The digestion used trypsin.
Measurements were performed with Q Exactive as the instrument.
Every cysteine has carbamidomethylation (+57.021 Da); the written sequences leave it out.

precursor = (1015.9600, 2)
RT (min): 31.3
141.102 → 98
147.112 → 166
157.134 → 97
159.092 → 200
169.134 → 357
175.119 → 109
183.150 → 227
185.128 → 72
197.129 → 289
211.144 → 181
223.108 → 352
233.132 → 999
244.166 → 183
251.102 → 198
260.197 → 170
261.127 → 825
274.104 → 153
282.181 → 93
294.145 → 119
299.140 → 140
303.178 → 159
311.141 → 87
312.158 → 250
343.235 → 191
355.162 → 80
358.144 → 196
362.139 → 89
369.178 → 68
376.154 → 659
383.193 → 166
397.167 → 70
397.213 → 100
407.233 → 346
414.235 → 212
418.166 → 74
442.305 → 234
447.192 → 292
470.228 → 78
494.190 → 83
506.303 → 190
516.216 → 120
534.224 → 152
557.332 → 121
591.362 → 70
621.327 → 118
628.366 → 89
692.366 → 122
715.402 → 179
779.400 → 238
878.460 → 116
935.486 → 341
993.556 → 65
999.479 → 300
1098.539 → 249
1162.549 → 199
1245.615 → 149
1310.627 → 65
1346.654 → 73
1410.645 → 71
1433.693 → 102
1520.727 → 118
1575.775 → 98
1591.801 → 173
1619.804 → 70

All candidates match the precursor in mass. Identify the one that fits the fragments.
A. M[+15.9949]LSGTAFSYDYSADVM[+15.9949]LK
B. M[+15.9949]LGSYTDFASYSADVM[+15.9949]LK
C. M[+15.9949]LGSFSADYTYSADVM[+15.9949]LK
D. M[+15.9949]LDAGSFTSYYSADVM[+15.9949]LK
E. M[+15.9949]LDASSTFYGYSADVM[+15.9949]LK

E fits best. Matched ions (b and y): 8 for A, 8 for B, 8 for C, 10 for D and 13 for E.

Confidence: very high, 99%
Peaks accounted for: 147.112 = y1 +K, 260.197 = y2 +L, 407.233 = y3 +M[+15.9949], 506.303 = y4 +V, 621.327 = y5 +D, 692.366 = y6 +A, 779.400 = y7 +S, 999.479 = y9 +GY, 1162.549 = y10 +Y, 261.127 = b2 +M[+15.9949]L, 376.154 = b3 +D, 447.192 = b4 +A, 534.224 = b5 +S, 343.235 = y3-CH4SO, 442.305 = y4-CH4SO, 557.332 = y5-CH4SO, 628.366 = y6-CH4SO, 715.402 = y7-CH4SO, 878.460 = y8-CH4SO, 935.486 = y9-CH4SO, 1245.615 = y11-CH4SO, 1433.693 = y13-CH4SO, 1520.727 = y14-CH4SO, 197.129 = b2-CH4SO, 312.158 = b3-CH4SO, 358.144 = b3-H2O, 383.193 = b4-CH4SO, 470.228 = b5-CH4SO, 516.216 = b5-H2O, 233.132 = a2, 223.108 = int YS-CO, 251.102 = int YS, 274.104 = int DAS, 311.141 = int FY, 362.139 = int DVM[+15.9949]